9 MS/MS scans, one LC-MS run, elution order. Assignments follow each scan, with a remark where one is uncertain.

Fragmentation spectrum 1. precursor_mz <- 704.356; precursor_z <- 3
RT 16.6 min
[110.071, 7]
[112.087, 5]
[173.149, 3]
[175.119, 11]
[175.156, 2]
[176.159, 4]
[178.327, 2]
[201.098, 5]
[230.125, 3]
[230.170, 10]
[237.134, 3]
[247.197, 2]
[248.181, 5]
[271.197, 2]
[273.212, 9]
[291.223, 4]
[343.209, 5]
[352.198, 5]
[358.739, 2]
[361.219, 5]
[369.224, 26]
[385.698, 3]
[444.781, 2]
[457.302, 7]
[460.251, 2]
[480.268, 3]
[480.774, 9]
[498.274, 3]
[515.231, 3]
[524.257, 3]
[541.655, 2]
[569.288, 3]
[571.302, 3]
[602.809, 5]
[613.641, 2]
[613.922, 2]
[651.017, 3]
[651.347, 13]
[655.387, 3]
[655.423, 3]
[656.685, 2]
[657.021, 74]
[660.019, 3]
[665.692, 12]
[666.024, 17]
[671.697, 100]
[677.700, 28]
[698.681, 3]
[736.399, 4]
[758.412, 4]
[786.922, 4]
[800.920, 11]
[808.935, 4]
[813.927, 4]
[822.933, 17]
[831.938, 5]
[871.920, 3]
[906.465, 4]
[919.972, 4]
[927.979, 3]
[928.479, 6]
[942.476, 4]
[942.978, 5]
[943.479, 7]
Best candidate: [+229.1629]-RK[+229.1629]TS[+79.9663]QSEEEEPPR (prob. 0.65) / [+229.1629]-RK[+229.1629]T[+79.9663]SQSEEEEPPR (prob. 0.20)
Positional isomers that this scan does not fully resolve.
Protein match: [F-actin]-monooxygenase MICAL3 (Mical3, Q8CJ19); Neutral mass: 2110.046 Da
Annotation, taking the likeliest candidate: Imm-R-NH3 (112.087); y1 (175.119); whole tag (230.170); y3-NH3 (352.198); y3 (369.224); b4-H3PO4^2 (457.302); y4 (498.274); p-H3PO4^3 (671.697); p-NH3^3 (698.681); b9-H3PO4^2 (758.412); b10-H3PO4^2 (822.933); b10^2 (871.920); b12-H3PO4^2 (919.972)

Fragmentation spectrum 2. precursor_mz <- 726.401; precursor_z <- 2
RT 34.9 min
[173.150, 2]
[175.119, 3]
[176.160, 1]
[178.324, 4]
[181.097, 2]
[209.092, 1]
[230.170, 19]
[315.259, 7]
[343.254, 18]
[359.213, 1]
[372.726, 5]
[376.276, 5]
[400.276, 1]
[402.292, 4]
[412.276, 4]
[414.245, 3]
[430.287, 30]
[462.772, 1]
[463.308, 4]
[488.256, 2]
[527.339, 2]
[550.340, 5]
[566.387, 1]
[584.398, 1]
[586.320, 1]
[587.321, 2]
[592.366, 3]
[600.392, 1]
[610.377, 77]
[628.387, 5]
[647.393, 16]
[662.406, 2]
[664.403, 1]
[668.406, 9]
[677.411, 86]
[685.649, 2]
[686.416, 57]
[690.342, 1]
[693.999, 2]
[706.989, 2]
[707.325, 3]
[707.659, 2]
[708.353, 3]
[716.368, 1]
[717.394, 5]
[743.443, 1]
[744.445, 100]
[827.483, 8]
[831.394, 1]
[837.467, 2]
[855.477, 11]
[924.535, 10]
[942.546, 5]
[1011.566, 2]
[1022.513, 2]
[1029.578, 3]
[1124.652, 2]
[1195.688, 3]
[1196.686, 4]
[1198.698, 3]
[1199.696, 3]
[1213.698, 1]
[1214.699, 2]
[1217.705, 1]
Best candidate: [+229.1629]-LSPT[+79.9663]PPSSK[+229.1629] (prob. 0.99)
Modified residues: a TMT 6/10/11-plex tag on the N-terminus, phosphorylation on T4 and a TMT 6/10/11-plex tag on K9; Molecular formula: C56[13C]8H109N12[15N]2O21P; Bonds covered: 8 of 8; Protein match: Nascent polypeptide-associated complex subunit alpha, muscle-specific form (Naca, P70670); Neutral mass: 1450.787 Da
Annotation: whole tag (230.170); a1 (315.259); b1 (343.254); y5^2 (372.726); y1 (376.276); a2 (402.292); b2-H2O (412.276); y6-H3PO4^2 (414.245); b2 (430.287); y7-H3PO4^2 (462.772); y2 (463.308); b3 (527.339); y3 (550.340); b4-H3PO4 (610.377); y4 (647.393); p-H3PO4^2 (677.411); b4-H2O (690.342); b4 (708.353); p-H2O^2 (717.394); y5 (744.445); y6-H3PO4 (827.483); y7-H3PO4 (924.535); y8-H3PO4 (1011.566); y7 (1022.513)

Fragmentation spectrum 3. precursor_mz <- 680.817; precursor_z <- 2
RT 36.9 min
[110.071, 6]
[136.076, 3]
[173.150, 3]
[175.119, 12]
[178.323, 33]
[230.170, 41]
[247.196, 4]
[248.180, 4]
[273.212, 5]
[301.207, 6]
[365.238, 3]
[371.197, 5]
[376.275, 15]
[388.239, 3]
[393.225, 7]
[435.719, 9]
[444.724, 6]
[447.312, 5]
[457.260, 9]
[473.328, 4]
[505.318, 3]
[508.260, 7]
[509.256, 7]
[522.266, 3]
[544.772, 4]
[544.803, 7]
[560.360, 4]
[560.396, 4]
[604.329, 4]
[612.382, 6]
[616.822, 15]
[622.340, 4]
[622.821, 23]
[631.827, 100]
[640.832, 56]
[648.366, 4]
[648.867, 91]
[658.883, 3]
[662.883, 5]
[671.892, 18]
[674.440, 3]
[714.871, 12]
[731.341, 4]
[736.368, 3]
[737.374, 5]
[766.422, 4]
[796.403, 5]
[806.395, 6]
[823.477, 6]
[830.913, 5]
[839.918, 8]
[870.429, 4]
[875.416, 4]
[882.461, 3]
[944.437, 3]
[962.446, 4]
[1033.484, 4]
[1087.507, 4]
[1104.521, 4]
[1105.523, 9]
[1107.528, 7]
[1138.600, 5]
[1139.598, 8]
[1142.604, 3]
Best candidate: [+229.1629]-ASS[+79.9663]FHEFAR (prob. 0.99)
Modified residues: a TMT 6/10/11-plex tag on the N-terminus and phosphorylation on S3; Molecular formula: C55[13C]4H87N15[15N]O19P; Bonds covered: 6 of 8; Protein match: TBC1 domain family, member 22B (Tbc1d22b, Q80VE5); Neutral mass: 1359.619 Da
Annotation: Imm-H (110.071); y1 (175.119); whole tag (230.170); a1 (273.212); b1 (301.207); b5-H3PO4^2 (371.197); b2 (388.239); y3 (393.225); b6-H3PO4^2 (435.719); b3-H3PO4 (457.260); b7-H3PO4^2 (509.256); y4 (522.266); b8-H3PO4^2 (544.772); b4-H3PO4 (604.329); p-H3PO4^2 (631.827); y6 (806.395); b6-H3PO4 (870.429); y7-H3PO4 (875.416); y8-H3PO4 (962.446)

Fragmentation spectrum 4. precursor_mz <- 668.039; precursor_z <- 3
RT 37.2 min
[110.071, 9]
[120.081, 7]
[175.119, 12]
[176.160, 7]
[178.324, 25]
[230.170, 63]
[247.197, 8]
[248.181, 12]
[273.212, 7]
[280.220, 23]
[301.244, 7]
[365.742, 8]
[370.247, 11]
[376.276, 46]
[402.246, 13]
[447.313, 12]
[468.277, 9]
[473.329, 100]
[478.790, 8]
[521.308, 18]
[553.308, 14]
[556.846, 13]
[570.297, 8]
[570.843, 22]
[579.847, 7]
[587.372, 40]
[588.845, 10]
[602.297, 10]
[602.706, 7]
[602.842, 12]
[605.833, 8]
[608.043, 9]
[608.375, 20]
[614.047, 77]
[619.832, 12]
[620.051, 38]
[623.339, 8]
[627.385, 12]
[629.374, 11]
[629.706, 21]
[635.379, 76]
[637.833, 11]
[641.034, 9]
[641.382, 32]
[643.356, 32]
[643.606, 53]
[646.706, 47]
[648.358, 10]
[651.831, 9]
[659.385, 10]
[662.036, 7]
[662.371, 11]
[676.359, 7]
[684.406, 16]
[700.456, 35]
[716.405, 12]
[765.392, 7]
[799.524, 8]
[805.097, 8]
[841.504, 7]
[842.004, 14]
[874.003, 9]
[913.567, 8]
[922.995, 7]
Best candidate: [+229.1629]-K[+229.1629]M[+15.9949]S[+79.9663]TSNVLNPK[+229.1629] (prob. 0.95)
Modified residues: a TMT 6/10/11-plex tag on the N-terminus, a TMT 6/10/11-plex tag on K1, oxidation on M2, phosphorylation on S3 and a TMT 6/10/11-plex tag on K11; Molecular formula: C75[13C]12H152N18[15N]3O27PS; Bonds covered: 6 of 10; Protein match: Muscular LMNA-interacting protein (Mlip, Q5FW52); Neutral mass: 2001.095 Da
Annotation: whole tag (230.170); y1 (376.276); b3-H3PO4^2 (402.246); y2 (473.329); b6-H3PO4^2 (553.308); y3 (587.372); b6^2 (602.297); b7-H3PO4^2 (602.842); p-H3PO4^3 (635.379); p-CH4SO^3 (646.706); b7^2 (651.831); b8-H3PO4^2 (659.385); p-H2O^3 (662.036); p-H2O^3 iso1 (662.371); y4 (700.456); b9-H3PO4^2 (716.405); b9^2 (765.392); y5 (799.524); y6 (913.567)

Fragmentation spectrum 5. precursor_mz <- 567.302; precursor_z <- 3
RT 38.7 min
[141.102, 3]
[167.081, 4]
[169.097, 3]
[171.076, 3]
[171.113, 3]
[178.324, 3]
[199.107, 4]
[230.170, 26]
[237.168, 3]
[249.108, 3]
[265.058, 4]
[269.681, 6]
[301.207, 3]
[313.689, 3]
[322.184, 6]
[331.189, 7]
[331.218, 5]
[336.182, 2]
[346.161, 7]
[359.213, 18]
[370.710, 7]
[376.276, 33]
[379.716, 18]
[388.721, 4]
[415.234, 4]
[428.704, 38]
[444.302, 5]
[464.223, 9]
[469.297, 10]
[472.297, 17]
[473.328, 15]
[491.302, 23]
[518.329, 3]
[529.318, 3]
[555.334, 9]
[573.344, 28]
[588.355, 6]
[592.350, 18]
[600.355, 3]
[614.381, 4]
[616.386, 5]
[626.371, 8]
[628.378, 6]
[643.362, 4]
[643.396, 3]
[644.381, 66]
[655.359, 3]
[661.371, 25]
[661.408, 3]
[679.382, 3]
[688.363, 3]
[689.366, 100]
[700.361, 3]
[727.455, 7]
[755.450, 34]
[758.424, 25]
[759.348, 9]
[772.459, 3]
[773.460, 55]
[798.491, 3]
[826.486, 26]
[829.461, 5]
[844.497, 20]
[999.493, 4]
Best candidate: [+229.1629]-ETISIADT[+79.9663]SPK[+229.1629] (prob. 0.60) / [+229.1629]-ETIASIDT[+79.9663]SPK[+229.1629] (prob. 0.05)
Neutral mass: 1698.884 Da
Annotation, taking the likeliest candidate: whole tag (230.170); y2^2 (237.168); a1 (331.218); b1 (359.213); y1 (376.276); y5-H3PO4^2 (379.716); y6-H3PO4^2 (415.234); y5^2 (428.704); y6^2 (464.223); y2 (473.328); b3-H2O (555.334); b3 (573.344); y4-H3PO4 (643.396); b5-H2O (755.450); y5-H3PO4 (758.424); b5 (773.460); b6-H2O (826.486); y6-H3PO4 (829.461); b6 (844.497)

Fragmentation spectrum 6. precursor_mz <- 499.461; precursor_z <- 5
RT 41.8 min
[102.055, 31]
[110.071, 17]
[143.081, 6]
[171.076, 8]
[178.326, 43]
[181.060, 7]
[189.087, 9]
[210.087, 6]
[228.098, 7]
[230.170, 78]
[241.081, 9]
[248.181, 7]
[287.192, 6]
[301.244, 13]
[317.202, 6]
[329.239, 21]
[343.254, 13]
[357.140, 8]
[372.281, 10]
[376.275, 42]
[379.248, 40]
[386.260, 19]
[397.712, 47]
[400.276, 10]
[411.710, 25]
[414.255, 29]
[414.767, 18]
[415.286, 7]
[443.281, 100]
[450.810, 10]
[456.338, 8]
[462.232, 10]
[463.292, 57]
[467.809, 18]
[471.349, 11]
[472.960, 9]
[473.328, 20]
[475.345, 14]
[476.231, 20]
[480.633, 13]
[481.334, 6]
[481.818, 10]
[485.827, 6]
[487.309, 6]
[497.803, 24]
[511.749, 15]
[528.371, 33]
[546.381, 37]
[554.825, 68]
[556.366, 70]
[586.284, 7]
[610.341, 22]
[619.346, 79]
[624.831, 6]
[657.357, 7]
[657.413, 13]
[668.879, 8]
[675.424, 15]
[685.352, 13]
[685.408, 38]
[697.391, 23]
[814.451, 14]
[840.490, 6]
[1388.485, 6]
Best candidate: [+229.1629]-VNLEESTGVENS[+79.9663]PAGARPK[+229.1629] (prob. 0.99)
Modified residues: a TMT 6/10/11-plex tag on the N-terminus, phosphorylation on S12 and a TMT 6/10/11-plex tag on K19; Molecular formula: C97[13C]8H176N27[15N]2O38P; Bonds covered: 10 of 18; Protein match: Sec1 family domain-containing protein 1 (Scfd1, Q8BRF7); Neutral mass: 2492.269 Da
Annotation: Imm-E (102.055); int(ST-H2O) (171.076); int(ST) (189.087); whole tag (230.170); a1 (301.244); b1 (329.239); y1 (376.275); y5^2 (379.248); y6^2 (414.767); a2 (415.286); b2 (443.281); y7^2 (463.292); y2 (473.328); y8-H3PO4^2 (497.803); a3 (528.371); y9-H3PO4^2 (554.825); b3 (556.366); y10-H3PO4^2 (619.346); a4 (657.413); y11-H3PO4^2 (668.879); b4 (685.408); y12-H3PO4^2 (697.391); b5 (814.451)

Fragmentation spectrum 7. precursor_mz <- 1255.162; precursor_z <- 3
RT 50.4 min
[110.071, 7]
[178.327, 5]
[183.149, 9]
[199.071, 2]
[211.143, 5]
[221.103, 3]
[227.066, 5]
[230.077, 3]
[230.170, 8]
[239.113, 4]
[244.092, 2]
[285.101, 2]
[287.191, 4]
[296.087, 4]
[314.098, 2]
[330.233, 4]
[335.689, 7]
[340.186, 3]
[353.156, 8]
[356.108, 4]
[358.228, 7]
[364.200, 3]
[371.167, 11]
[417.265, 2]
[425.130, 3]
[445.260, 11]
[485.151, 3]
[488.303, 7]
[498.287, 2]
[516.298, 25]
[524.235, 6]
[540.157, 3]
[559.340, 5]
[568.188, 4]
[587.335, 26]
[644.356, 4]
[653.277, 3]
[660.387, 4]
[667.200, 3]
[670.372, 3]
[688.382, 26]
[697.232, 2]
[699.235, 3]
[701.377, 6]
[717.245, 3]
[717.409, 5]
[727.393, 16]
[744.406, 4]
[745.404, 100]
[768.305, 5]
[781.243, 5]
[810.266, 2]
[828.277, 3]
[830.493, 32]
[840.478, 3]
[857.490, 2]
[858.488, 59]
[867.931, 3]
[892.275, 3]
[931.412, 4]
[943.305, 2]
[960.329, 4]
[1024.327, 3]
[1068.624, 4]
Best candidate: [+229.1629]-GASAATGIPLES[+79.9663]DEDSNDNDNDLENENC[+45.9877]M[+15.9949]HTN (prob. 0.50) / [+229.1629]-GASAATGIPLESDEDS[+79.9663]NDNDNDLENENC[+45.9877]M[+15.9949]HTN (prob. 0.40)
Positional isomers that this scan does not fully resolve.
Protein match: Ubiquitin carboxyl-terminal hydrolase 15 (Usp15, Q8R5H1); Neutral mass: 3762.464 Da
Annotation, taking the likeliest candidate: Imm-H (110.071); int(IP-CO) (183.149); int(IP) (211.143); int(HT-H2O) (221.103); int(ND) (230.077); whole tag (230.170); int(HT) (239.113); int(EN) (244.092); int(M[+15.9949]H) (285.101); b1 (287.191); a2 (330.233); int(PLE) (340.186); y3-H2O (353.156); b2 (358.228); y3 (371.167); a3 (417.265); b3 (445.260); a4 (488.303); b4-H2O (498.287); b4 (516.298); a5 (559.340); y9-H2O^2 (568.188); b5 (587.335); a6 (660.387); y5 (667.200); b6-H2O (670.372); b6 (688.382); y6-CH4SO (717.245); a7 (717.409); b7-H2O (727.393); b7 (745.404); y6 (781.243); a8 (830.493); b8-H2O (840.478); b8 (858.488); y7-H2O (892.275); y8-CH4SO (960.329); y8 (1024.327); b10 (1068.624)

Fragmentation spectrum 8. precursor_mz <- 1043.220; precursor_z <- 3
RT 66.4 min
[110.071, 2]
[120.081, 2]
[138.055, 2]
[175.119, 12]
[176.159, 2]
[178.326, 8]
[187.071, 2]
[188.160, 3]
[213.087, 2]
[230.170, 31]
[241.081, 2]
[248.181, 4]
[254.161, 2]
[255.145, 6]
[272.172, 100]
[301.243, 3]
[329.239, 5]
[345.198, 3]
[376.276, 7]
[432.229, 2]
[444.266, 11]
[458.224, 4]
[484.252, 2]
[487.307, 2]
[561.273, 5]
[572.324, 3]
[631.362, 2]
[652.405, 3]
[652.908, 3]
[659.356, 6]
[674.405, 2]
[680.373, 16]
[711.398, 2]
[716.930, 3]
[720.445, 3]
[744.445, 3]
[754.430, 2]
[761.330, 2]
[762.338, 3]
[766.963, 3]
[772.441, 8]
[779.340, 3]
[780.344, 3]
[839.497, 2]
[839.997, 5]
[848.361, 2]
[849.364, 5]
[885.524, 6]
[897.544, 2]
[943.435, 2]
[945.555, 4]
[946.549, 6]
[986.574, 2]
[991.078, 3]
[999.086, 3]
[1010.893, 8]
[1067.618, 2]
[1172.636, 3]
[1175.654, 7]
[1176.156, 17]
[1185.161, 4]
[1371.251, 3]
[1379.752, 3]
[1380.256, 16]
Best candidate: [+229.1629]-VDQSILTGES[+79.9663]VSVIK[+229.1629]HTDPVPDPR (prob. 0.50) / [+229.1629]-VDQSILTGESVS[+79.9663]VIK[+229.1629]HTDPVPDPR (prob. 0.45)
Positional isomers that this scan does not fully resolve.
Neutral mass: 3126.638 Da
Annotation, taking the likeliest candidate: Imm-H (110.071); y1 (175.119); int(GE) (187.071); int(DP) (213.087); whole tag (230.170); y2-H2O (254.161); y2-NH3 (255.145); y2 (272.172); a1 (301.243); b1 (329.239); b2 (444.266); y4 (484.252); b3 (572.324); a4 (631.362); b4 (659.356); y6 (680.373); int(K[+229.1629]HTD) (711.398); a5 (744.445); b5-H2O (754.430); b5 (772.441); b6 (885.524); b7 (986.574); b15-H3PO4^2 (999.086); b16-H3PO4^2 (1067.618); b9 (1172.636); b18-H3PO4^2 (1175.654); b18-H3PO4^2 iso1 (1176.156); b22-H3PO4^2 (1379.752)

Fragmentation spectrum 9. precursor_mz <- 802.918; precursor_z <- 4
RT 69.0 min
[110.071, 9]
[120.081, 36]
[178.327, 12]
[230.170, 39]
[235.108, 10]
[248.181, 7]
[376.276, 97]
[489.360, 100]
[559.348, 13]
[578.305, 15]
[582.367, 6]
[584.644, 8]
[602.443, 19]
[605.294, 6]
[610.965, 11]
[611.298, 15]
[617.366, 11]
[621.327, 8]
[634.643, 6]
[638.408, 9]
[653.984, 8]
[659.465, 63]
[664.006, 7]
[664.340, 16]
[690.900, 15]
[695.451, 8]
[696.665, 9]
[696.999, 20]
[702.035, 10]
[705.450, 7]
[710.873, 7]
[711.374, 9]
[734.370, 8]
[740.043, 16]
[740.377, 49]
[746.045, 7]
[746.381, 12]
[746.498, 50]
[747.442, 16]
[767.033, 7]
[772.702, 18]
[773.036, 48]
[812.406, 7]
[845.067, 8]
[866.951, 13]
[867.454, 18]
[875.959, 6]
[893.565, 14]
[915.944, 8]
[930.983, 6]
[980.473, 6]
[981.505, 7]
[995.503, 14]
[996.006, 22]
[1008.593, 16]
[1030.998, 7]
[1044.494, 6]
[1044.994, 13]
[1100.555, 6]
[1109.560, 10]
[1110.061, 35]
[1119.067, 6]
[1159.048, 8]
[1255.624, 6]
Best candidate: [+229.1629]-S[+79.9663]AFK[+229.1629]RSGEGQEDAGELDFSGLLK[+229.1629] (prob. 0.50) / [+229.1629]-SAFK[+229.1629]RS[+79.9663]GEGQEDAGELDFSGLLK[+229.1629] (prob. 0.50)
Positional isomers that this scan does not fully resolve.
Protein match: Myosin-binding protein C, slow-type (Mybpc1, A0A571BEN1); Neutral mass: 3207.643 Da
Annotation, taking the likeliest candidate: Imm-F (120.081); whole tag (230.170); int(FS) (235.108); y1 (376.276); y2 (489.360); b6-H3PO4^2 (559.348); y3 (602.443); b12^3 (610.965); b12^3 iso1 (611.298); b13^3 (634.643); y4 (659.465); b15^3 (696.665); b15^3 iso1 (696.999); y19^3 (746.381); y5 (746.498); b17^3 (772.702); b17^3 iso1 (773.036); b12-H3PO4^2 (866.951); b12-H3PO4^2 iso1 (867.454); y14^2 (875.959); y6 (893.565); b12^2 (915.944); b14-H3PO4^2 (930.983); b15-H3PO4^2 (995.503); b15-H3PO4^2 iso1 (996.006); y7 (1008.593); b15^2 (1044.494); b15^2 iso1 (1044.994); b17-H3PO4^2 (1109.560); y19-H2O^2 (1110.061); y19^2 (1119.067)

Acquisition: The analysed material came from Mus musculus. Enzymatic digestion was performed using trypsin. Mass spectrometer used: Orbitrap Fusion Lumos.